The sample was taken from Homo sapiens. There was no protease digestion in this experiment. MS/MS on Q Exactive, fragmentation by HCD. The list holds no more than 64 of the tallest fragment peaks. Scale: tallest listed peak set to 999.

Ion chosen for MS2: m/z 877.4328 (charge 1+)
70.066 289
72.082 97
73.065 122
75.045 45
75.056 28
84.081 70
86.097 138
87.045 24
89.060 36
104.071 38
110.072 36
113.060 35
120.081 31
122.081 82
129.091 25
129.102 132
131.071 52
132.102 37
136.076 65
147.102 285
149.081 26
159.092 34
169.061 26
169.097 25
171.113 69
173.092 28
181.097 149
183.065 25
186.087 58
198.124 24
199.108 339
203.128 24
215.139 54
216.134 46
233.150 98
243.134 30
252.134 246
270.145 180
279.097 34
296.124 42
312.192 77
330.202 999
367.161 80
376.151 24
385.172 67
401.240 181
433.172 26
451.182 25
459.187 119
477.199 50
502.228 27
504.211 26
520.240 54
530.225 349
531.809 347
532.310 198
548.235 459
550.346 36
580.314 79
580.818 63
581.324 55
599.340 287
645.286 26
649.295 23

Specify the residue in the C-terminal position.
L/I, that is, leucine or isoleucine.

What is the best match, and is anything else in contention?
YDPTAPTL
ID confidence: almost certain, 99%

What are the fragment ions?
ion	m/z
immonium P	70.066
immonium L/I	86.097
y1+	132.102
immonium Y	136.076
internal-AP	169.097
internal-PT-CO	171.113
internal-TA	173.092
internal-PT-H2O	181.097
internal-PT	199.108
y2-H2O+	215.139
y2+	233.150
internal-PTA-H2O	252.134
internal-PTA	270.145
b2+	279.097
y3-H2O+	312.192
y3+	330.202
b3+	376.151
internal-DPTA	385.172
y4+	401.240
b4-H2O+	459.187
b4+	477.199
a5+	520.240
b5-H2O+	530.225
b5+	548.235
y6-H2O+	581.324
y6+	599.340
b6+	645.286

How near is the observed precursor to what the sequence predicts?
The m/z should be 877.4302 in theory, so the error is +3.0 ppm.

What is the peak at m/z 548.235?
Identity of m/z 548.235: b5+ - the first 5 residues (YDPTA), charge 1+.